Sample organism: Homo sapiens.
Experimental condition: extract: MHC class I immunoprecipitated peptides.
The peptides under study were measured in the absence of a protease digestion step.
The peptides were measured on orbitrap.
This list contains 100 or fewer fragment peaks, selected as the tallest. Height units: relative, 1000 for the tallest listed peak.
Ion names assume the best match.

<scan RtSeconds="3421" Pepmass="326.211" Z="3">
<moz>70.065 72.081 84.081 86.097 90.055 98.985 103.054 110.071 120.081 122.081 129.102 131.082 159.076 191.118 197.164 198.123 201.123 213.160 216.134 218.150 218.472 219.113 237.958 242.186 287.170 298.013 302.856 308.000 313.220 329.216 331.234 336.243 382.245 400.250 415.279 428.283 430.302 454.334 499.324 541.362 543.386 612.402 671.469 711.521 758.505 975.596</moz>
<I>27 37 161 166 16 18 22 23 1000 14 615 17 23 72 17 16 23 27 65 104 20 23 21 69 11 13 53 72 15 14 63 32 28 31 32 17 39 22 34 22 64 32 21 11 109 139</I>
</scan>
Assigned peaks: 90.06 y1, 218.15 y2, 331.23 y3, 430.30 y4, 543.39 y5, 336.24 y6^2+, 415.28 y8^2+, 219.11 b2, 201.12 y2-NH3, 191.12 a2, 131.08 internal AS-CO, 159.08 internal AS, 198.12 internal SK-H2O, 213.16 internal LV, 216.13 internal SK, 242.19 internal KL, 287.17 internal ASK, 329.22 internal SKL, 428.28 internal SKLV, 72.08 immonium V, 84.08 immonium K-NH3, 86.10 immonium L/I, 120.08 immonium F
Ranked matches:
1. FASKLVLKA (firm)
Modified residues: none | Elemental formula: C47H81N11O11 | Monoisotopic mass: 975.6117 Da | From protein: Apoptosis regulator BAX (BAX, Q07812) | Residues: 116-124 | Organism: Homo sapiens | Neutral mass: 975.611 Da